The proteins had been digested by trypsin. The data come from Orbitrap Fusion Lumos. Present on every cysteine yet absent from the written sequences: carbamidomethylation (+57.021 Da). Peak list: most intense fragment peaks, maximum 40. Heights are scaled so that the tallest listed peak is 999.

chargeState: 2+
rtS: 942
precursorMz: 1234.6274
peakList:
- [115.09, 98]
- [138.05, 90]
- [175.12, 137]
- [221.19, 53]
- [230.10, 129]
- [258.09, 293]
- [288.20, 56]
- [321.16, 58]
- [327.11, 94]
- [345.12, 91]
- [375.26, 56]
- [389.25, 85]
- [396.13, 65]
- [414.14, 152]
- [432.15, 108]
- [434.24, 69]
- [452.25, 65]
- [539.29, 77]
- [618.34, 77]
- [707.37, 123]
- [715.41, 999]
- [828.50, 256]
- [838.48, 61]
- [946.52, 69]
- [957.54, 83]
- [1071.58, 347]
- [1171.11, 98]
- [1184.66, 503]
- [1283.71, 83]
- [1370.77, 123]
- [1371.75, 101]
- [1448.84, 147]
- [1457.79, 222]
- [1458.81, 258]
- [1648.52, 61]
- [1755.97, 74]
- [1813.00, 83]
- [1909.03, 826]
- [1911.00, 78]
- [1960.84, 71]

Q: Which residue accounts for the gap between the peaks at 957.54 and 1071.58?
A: A difference of 114.04 is observed; it matches asparagine (N), residue mass 114.04.

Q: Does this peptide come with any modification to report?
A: No, nothing to report.

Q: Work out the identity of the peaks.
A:
175.12 → y1
288.20 → y2
389.25 → y3
715.41 → y7
828.50 → y8
957.54 → y9
1071.58 → y10
1184.66 → y11
1283.71 → y12
1370.77 → y13
1457.79 → y14
1909.03 → y19
946.52 → y19-NH3(2+)
230.10 → int. PC-CO
258.09 → int. PC
327.11 → int. PCS-H2O
345.12 → int. PCS
432.15 → int. PCSS
452.25 → int. PGPSL

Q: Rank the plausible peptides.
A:
* GAPCSSPGPSLSSVLNELPSAATLR	99%

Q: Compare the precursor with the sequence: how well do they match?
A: The expected m/z is 1234.6261, making the error +1.0 ppm.